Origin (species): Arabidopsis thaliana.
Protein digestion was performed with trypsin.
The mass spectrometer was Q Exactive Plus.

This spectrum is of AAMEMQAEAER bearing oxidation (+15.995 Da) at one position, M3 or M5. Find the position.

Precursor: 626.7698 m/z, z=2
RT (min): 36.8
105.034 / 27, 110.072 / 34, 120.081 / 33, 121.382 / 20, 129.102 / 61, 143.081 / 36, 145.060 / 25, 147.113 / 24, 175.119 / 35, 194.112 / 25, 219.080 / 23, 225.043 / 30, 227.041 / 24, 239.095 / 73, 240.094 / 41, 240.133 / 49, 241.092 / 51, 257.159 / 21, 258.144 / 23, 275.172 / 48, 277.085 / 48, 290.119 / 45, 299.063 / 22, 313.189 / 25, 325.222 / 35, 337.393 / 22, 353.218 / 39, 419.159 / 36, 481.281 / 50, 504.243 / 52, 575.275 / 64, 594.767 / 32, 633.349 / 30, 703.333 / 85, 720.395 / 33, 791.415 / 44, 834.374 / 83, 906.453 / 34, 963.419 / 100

The site is M3, that is, AAM(ox)EMQAEAER. There is a fit between b3 at 290.119, y7 at 834.374 and y8 at 963.419 and M3, and none between b3 at 290.119, y7 at 834.374 and y8 at 963.419 and M5.

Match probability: 99%
Peak assignments: b2 = 143.081 | y1 = 175.119 | b3 = 290.119 | b4 = 419.159 | y4 = 504.243 | y5 = 575.275 | prec-CH4SO++ = 594.767 | y6 = 703.333 | y7 = 834.374 | y8 = 963.419